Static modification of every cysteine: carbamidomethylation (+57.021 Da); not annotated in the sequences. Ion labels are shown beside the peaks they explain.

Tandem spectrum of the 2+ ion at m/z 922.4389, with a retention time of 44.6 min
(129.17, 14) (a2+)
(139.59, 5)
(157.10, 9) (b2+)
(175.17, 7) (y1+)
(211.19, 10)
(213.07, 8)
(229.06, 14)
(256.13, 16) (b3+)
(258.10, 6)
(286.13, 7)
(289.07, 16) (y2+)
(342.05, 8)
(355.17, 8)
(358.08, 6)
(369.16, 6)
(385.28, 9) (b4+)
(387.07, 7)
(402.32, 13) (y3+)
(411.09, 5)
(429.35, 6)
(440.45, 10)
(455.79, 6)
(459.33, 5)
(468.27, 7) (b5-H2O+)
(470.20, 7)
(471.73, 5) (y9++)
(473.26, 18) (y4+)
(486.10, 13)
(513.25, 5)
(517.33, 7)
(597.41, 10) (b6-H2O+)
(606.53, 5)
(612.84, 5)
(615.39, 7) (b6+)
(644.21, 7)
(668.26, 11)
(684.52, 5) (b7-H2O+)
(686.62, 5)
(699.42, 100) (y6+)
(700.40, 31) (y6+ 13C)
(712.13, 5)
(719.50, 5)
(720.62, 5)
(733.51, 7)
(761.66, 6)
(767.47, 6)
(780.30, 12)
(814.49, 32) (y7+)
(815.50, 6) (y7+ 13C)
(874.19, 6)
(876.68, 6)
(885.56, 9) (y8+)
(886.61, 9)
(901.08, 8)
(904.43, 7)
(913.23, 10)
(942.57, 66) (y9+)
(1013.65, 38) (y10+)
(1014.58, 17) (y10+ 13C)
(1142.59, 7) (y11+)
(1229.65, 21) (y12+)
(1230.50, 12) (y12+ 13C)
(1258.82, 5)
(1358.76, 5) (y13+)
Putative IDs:
- GVVETESEAGADPEALNR | secure
Molecular formula: C75H122N22O32
Error: +2.0 ppm
Share of listed intensity explained: 63%
Measured neutral mass: 1842.863 Da
Order taken from the database: G1-V2, P13-E14

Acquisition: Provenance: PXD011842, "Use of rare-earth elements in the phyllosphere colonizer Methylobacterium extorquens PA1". Biological source: Methylorubrum extorquens PA1. Sample details: strain: PA1; material: bacterial cells. Protease for the digest: trypsin. Acquisition details: instrument Orbitrap Fusion, fragmentation HCD. Fragments were measured at unit resolution, so match them within 0.5 m/z.